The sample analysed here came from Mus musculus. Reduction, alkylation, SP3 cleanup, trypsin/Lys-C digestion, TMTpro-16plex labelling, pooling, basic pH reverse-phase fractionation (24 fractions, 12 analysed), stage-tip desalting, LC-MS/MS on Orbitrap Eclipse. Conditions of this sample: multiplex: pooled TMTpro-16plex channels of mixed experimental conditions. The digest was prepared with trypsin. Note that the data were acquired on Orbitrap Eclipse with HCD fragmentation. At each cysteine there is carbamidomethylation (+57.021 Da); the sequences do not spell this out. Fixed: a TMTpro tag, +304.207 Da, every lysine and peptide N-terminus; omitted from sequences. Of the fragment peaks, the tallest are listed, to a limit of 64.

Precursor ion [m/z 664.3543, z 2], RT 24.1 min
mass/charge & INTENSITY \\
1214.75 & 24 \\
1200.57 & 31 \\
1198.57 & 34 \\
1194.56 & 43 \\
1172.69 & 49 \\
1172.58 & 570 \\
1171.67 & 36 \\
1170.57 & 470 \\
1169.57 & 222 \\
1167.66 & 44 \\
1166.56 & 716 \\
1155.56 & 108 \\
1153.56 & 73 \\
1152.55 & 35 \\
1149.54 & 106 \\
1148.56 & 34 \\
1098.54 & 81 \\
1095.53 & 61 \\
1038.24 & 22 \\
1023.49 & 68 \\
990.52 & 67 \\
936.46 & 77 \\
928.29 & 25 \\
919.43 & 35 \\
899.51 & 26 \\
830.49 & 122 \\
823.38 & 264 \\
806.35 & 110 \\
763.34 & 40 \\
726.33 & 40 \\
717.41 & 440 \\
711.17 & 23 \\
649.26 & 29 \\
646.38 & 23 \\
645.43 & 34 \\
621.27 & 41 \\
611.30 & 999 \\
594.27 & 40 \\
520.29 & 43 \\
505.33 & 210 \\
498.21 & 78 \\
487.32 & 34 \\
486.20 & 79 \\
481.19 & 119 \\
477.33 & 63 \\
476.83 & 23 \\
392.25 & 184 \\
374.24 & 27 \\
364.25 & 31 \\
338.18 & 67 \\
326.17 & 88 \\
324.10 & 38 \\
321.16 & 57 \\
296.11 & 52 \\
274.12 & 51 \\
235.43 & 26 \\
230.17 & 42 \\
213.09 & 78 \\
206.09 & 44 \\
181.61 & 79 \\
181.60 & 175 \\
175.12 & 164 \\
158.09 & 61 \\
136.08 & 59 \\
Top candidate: SLPDICYR
Conf.: confident
Not ruled out: none found
Formula: C52[13C]7H95N13[15N]2O17S | Monoisotopic mass: 1326.6927 Da | Matched intensity: 52% | Protein: CCHC-type zinc finger nucleic acid binding protein (Cnbp, P53996) | Residues: 49-56 | Organism: Mus musculus | Specificity: one end was not made by the enzyme
Annotation: {"136.08": "imm. Y", "158.09": "y1-NH3", "175.12": "y1", "213.09": "int PD", "274.12": "int IC", "296.11": "int CY-CO", "321.16": "y2-NH3", "324.10": "int CY", "326.17": "int LPD", "338.18": "y2", "364.25": "a1", "392.25": "b1", "477.33": "a2", "481.19": "y3-NH3", "486.20": "int PDIC", "487.32": "b2-H2O", "498.21": "y3", "505.33": "b2", "594.27": "y4-NH3", "611.30": "y4", "649.26": "int PDICY", "717.41": "b4", "726.33": "y5", "806.35": "y6-NH3", "823.38": "y6", "830.49": "b5", "919.43": "y7-NH3", "936.46": "y7", "990.52": "b6"}